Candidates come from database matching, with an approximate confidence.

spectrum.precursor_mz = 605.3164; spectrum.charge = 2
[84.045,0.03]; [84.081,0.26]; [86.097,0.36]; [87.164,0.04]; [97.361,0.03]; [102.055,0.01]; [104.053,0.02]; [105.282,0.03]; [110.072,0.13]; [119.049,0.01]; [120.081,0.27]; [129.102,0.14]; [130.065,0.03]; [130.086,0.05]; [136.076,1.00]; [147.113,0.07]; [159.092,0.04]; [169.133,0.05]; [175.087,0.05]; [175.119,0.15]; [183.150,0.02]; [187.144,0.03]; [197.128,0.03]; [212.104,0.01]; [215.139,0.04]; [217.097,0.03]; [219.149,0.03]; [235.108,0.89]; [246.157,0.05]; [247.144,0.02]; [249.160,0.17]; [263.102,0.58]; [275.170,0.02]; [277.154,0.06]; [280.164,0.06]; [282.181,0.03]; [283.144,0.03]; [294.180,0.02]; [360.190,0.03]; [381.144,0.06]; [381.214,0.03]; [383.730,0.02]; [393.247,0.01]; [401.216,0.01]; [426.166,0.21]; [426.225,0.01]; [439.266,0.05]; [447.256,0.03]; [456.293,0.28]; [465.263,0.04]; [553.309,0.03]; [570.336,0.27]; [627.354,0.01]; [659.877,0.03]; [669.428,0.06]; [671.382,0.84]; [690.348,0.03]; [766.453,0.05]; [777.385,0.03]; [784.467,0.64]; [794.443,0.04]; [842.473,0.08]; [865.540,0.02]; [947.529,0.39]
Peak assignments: imm. L/I at 86.097; imm. F at 120.081; imm. Y at 136.076; y1 at 175.119; LT-CO internal at 187.144; LT-H2O internal at 197.128; NP internal at 212.104; LT internal at 215.139; a2 at 235.108; y2 at 246.157; YL-CO internal at 249.160; b2 at 263.102; YL internal at 277.154; PIA internal at 282.181; y7-H2O 2+ at 383.730; b3 at 426.166; y4-NH3 at 439.266; y4 at 456.293; y8-H2O 2+ at 465.263; y5-NH3 at 553.309; y5 at 570.336; y6 at 671.382; y7-H2O at 766.453; y7 at 784.467; y8 at 947.529
Proposed peptide: DFYLTNPIAR
Match probability: 0.99
Other possibilities: none
Mods: none
Bonds covered: 7 of 9
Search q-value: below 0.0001
Protein's organism: Paracoccus denitrificans
Residues the ladder does not order: D1-F2, P7-I8

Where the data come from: Sampled organism(s): Paracoccus denitrificans SD1. Experimental condition: material: cells. Digestion protease: trypsin. Precursors were fragmented using HCD; instrument: Orbitrap Exploris 480.